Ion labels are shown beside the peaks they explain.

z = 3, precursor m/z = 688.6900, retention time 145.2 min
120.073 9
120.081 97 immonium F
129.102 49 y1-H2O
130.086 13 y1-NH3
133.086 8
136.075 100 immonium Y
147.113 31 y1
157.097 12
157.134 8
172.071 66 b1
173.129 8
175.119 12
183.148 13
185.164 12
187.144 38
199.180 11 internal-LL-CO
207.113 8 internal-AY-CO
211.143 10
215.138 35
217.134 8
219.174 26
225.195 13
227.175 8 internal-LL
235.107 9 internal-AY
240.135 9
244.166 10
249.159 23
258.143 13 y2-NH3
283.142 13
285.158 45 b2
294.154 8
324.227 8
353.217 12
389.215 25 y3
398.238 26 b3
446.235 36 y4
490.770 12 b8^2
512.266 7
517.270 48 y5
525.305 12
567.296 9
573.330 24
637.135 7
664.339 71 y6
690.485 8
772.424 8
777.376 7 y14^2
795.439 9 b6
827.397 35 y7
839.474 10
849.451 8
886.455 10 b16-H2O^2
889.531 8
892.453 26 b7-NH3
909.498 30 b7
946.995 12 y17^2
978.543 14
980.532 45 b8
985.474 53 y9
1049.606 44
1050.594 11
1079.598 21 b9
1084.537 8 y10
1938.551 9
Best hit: (+43.01)-QLLLFHNAVSAYFAGNQK
Conf.: 0.99
Lower-ranked matches: -
Formula: C95H142N26O26; Bonds covered: 14 of 17; Protein: Arfaptin-2 (ARFIP2, P53365); Position in protein: 297-314; Residues whose order the peaks leave open: F5-H6, S10-A11, N16-Q17

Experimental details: The sample was obtained from Homo sapiens. Digested with trypsin. Fragmentation | HCD.